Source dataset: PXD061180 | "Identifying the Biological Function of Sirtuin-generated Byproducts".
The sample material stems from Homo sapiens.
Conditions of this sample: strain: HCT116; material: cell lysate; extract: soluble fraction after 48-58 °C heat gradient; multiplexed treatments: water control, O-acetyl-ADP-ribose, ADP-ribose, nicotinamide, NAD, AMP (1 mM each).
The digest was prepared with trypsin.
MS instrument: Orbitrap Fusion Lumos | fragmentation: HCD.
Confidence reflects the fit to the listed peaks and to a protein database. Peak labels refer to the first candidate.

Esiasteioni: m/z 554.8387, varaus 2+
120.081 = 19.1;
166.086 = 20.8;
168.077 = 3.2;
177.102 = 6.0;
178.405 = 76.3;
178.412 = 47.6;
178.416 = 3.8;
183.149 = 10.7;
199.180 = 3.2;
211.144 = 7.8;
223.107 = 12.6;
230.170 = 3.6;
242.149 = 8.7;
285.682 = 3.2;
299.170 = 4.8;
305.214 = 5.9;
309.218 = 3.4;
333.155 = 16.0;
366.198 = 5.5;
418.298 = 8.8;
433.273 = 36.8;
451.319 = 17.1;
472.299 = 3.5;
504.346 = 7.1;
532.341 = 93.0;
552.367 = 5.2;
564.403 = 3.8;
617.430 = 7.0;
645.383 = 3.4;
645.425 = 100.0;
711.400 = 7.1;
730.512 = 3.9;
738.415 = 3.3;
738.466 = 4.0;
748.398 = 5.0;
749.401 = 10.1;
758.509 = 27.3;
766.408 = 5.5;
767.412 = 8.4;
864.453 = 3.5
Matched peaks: y1 166.086, y2 223.107, b1 433.273, b2 532.341, b3 645.425, b4 758.509, y3-H2O 333.155, a2 504.346, a3 617.430, a4 730.512, int IQ 242.149, int IQG 299.170, imm(F) 120.081, cleaved tag 305.214
Peptide matches:
1. (tmtpro)-QVIIQGF 0.99
Modifications: a TMTpro tag on the N-terminus | Precursor error: +1.4 ppm | Share of listed intensity explained: 58% | Source protein: Structural maintenance of chromosomes protein 3 (SMC3, Q9UQE7) | Protein positions: 5-11 | Taxon: Homo sapiens | Measured neutral mass: 1107.663 Da | Order taken from the database: none